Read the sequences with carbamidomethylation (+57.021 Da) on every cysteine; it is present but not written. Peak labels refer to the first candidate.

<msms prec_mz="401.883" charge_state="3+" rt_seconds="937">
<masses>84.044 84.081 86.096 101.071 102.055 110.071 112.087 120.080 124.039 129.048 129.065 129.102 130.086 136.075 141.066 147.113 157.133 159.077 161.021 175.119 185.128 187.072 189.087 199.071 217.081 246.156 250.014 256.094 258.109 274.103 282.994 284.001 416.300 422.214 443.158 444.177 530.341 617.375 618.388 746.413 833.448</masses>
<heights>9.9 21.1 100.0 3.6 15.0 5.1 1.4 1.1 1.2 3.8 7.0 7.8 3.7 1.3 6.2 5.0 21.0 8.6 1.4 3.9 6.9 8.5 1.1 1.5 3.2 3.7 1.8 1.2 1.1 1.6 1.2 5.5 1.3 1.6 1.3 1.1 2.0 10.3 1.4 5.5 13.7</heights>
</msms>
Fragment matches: 86.096: L/I immonium | 84.081: K-NH3 immonium | 157.133: a2 | 102.055: E immonium | 833.448: y7 | 617.375: y5 | 84.044: E-H2O immonium | 159.077: internal GE-CO | 187.072: internal GE | 129.102: y1-H2O | 129.065: internal AG | 185.128: b2 | 746.413: y6 | 147.113: y1 | 130.086: y1-NH3 | 101.071: internal AG-CO | 217.081: internal ES | 530.341: y4 | 274.103: internal GES | 199.071: internal ES-H2O | 112.087: R-NH3 immonium | 416.300: y3 | 256.094: internal GES-H2O | 189.087: internal ES-CO | 258.109: internal AGE
Candidate sequences:
* LAGESESNLRK (99%)
PTMs: none
Share of listed intensity explained: 86%
Backbone bonds with an ion: 7 of 10
Taxon: Homo sapiens
Observed mass: 1202.627 Da

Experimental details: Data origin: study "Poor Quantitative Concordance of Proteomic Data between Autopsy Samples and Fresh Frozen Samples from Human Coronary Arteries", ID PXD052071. The sample under study is from Homo sapiens. Conditions of this sample: material: left anterior descending coronary artery, distal segment. The peptides result from digestion with trypsin. Recorded with HCD fragmentation (instrument: Q Exactive HF).